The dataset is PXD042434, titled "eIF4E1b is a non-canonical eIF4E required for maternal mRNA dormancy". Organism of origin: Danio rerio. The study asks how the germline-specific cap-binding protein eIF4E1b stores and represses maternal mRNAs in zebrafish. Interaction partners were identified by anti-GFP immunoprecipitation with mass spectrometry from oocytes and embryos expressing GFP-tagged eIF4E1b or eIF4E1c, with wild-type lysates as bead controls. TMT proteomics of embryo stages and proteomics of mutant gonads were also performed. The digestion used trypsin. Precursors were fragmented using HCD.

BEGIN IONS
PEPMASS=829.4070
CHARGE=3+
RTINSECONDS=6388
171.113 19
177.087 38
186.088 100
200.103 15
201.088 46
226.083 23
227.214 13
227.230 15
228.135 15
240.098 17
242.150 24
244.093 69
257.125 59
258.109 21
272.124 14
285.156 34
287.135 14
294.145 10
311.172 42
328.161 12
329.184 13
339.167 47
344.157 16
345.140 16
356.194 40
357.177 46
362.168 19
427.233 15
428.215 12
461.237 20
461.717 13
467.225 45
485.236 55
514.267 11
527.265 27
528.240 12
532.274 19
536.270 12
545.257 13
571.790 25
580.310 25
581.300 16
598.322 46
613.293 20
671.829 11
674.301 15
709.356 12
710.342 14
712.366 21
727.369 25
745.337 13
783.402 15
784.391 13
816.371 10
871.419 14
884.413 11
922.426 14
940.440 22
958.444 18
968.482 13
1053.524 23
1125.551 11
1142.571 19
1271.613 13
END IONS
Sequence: ENIQIEGSSLAEAAGQAEGVAVGQAS - confident, 99%
Mods: none
Formula: C102H168N30O42
Monoisotopic mass: 2485.1932 Da
Precursor error: +2.4 ppm
Explained intensity: 77%
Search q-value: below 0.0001
Organism: Danio rerio
Residues whose order the peaks leave open: E1-N2, L10-A11, A13-V20, G23-Q24, A25-S26
Identified fragments: {"internal-GQ": 186.088, "b2": 244.093, "internal-AGQ": 257.125, "b4": 485.236, "b3-H2O": 339.167, "internal-AE": 201.088, "b5": 598.322, "b3": 357.177, "b4-H2O": 467.225, "internal-NIQ": 356.194, "y2": 177.087, "internal-VGQ": 285.156, "b5-H2O": 580.310, "b6": 727.369, "internal-IQ": 242.150, "b2-H2O": 226.083, "b10-H2O": 1053.524, "b9-H2O": 940.440, "internal-AEG": 258.109, "y5": 461.237, "b11": 1142.571, "y6": 532.274, "y4": 362.168, "internal-VA": 171.113, "b9": 958.444, "internal-AEG-H2O": 240.098, "y4-H2O": 344.157, "y4-NH3": 345.140, "b5-NH3": 581.300, "internal-NI": 228.135, "internal-QA": 200.103, "b8": 871.419, "y3-H2O": 287.135, "b6-NH3": 710.342, "internal-AEA": 272.124, "b12": 1271.613, "a3": 329.184, "b7": 784.391, "internal-QIEG": 428.215, "internal-AAGQ": 328.161, "b6-H2O": 709.356, "y6-H2O": 514.267, "b11-NH3": 1125.551}